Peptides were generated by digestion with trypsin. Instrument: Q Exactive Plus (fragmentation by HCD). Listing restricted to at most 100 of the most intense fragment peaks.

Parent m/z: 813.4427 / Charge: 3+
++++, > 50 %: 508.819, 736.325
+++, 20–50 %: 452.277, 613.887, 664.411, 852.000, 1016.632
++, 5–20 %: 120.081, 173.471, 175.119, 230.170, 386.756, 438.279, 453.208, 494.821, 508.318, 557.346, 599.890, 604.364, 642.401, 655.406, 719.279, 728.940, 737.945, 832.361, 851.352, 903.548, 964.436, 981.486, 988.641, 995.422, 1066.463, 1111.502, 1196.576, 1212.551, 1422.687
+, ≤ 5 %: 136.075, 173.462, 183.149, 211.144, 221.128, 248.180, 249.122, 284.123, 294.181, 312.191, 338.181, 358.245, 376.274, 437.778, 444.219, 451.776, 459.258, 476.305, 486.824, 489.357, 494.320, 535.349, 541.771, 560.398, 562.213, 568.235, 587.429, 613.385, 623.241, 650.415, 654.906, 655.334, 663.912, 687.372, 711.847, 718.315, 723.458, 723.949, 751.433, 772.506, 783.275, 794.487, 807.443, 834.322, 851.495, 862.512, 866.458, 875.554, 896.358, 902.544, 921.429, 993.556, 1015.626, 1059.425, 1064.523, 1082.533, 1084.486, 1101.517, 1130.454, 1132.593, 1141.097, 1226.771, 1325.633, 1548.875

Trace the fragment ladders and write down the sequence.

A precursor at m/z 813.4427 with charge 3+ means a neutral mass of 2437.306 Da.

y series, read from the C-terminus, beginning at water plus a proton (19.018):
y1 175.119: +156.101 = R
y3 453.208: +278.089 = a gap consistent with D + Y, or F + M, or M + M(+15.99)
y4 568.235: +115.027 = D
y6 736.325: +168.090 = a gap consistent with A + P
y7 851.352: +115.027 = D
y8 964.436: +113.084 = L/I
y9 1111.502: +147.066 = F
y10 1212.551: +101.049 = T
y11 1325.633: +113.082 = L/I
y12 1422.687: +97.054 = P
From the last y ion up to MH+: 1015.63 = a gap, not read here

The b series is read from the N-terminus and starts from a proton (1.007):
b1 587.429: +586.422 = K(+229.16) with the terminal +229.16
b3 772.506: +185.077 = a gap consistent with A + N, or G + Q
b4 903.548: +131.042 = M
b5 1016.632: +113.084 = L/I
b7 1226.771: +210.139 = a gap consistent with L/I + P

So far the sequence reads [TMT6plex]-K[TMT6plex][gap 185.077]MLPLTFLD[gap 168.090]D[gap 278.089]R, with masses in place of the unread parts. Read L as L or I.

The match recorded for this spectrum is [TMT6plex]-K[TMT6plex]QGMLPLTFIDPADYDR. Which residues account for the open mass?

185.077 = QG (calculated 185.080)
168.090 = PA (calculated 168.090)
278.089 = YD (calculated 278.090)
Total: 2437.308 Da calculated, 2437.306 Da from the precursor.

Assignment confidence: very strong, 99%
Identified fragments: 175.119 -> y1; 453.208 -> y3; 568.235 -> y4; 736.325 -> y6; 851.352 -> y7; 964.436 -> y8; 1111.502 -> y9; 1212.551 -> y10; 1325.633 -> y11; 1422.687 -> y12; 711.847 -> y12^2+; 587.429 -> b1; 358.245 -> b2^2+; 772.506 -> b3; 386.756 -> b3^2+; 903.548 -> b4; 452.277 -> b4^2+; 1016.632 -> b5; 508.819 -> b5^2+; 557.346 -> b6^2+; 1226.771 -> b7; 613.887 -> b7^2+; 664.411 -> b8^2+; 737.945 -> b9^2+; 794.487 -> b10^2+; 852.000 -> b11^2+; 993.556 -> b14^2+; 1132.593 -> b16^2+; 718.315 -> y6-H2O; 834.322 -> y7-NH3; 655.406 -> b8-H2O^2+; 728.940 -> b9-H2O^2+; 875.554 -> a4; 988.641 -> a5; 807.443 -> precursor-H2O^3+; 183.149 -> int(LP-CO); 211.144 -> int(LP); 221.128 -> int(TF-CO); 249.122 -> int(TF); 284.123 -> int(DPA); 294.181 -> int(PLT-H2O); 312.191 -> int(PLT); 459.258 -> int(PLTF); 562.213 -> int(PADYD); 687.372 -> int(PLTFID); 120.081 -> immonium F; 136.075 -> immonium Y; 230.170 -> whole tag